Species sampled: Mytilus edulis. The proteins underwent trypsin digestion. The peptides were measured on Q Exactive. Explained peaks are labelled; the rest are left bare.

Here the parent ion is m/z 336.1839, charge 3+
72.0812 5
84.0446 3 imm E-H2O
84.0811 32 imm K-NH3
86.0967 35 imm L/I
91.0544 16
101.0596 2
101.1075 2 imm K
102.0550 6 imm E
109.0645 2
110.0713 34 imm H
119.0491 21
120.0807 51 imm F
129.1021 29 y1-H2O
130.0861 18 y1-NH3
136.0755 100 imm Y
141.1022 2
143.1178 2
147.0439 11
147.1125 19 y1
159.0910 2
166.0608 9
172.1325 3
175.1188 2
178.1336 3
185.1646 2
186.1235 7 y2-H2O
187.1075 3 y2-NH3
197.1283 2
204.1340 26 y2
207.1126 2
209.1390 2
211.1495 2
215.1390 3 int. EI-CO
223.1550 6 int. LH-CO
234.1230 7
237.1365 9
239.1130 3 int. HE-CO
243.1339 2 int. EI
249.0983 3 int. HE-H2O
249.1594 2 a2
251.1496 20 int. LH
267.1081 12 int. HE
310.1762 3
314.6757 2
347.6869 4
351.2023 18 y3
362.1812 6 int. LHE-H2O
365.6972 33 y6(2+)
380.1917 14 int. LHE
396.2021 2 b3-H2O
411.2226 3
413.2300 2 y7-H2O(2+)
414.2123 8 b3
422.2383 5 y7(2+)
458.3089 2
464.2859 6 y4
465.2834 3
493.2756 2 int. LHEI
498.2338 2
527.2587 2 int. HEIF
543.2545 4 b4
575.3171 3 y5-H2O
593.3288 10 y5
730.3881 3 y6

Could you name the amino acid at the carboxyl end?
Lysine, i.e. K.

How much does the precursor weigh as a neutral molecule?
With 1.00728 as the proton mass, (m/z − 1.00728) × 3 = 1005.530 Da.

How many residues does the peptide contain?
It contains 8 residues.

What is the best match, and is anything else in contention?
1. YLHEIFGK (confidence 99%)

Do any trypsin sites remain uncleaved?
None.